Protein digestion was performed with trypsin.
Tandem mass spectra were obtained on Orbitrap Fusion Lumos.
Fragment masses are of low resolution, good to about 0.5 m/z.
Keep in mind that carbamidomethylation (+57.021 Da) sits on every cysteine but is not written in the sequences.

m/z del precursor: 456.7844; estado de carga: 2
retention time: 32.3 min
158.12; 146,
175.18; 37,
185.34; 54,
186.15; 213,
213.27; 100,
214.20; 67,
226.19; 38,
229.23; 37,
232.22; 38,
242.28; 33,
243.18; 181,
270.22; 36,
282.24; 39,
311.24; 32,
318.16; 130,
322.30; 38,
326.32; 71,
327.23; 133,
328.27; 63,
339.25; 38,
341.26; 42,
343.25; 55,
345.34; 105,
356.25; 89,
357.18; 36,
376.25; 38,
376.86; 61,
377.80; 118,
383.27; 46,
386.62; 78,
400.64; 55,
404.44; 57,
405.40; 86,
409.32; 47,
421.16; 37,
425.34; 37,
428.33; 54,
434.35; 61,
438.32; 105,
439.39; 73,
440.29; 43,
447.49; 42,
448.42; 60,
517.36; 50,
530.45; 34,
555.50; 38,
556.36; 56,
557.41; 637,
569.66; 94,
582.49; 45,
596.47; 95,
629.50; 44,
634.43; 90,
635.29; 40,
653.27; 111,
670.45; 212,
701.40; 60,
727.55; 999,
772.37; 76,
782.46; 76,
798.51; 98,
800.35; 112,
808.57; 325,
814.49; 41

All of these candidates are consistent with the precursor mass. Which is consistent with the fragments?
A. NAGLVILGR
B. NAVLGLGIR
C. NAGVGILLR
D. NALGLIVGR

A, sequence NAGLVILGR. Matched fragment ions of the b and y series: 11 for A, 6 for B, 6 for C and 8 for D.

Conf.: 0.99
Fragment matches:
158.12	a2+ or y1-NH3+
175.18	y1+
186.15	b2+
226.19	b3-NH3+
232.22	y2+
243.18	b3+
327.23	y3-H2O+
339.25	b4-NH3+
345.34	y3+
356.25	b4+
438.32	b5-NH3+
557.41	y5+
670.45	y6+
727.55	y7+
798.51	y8+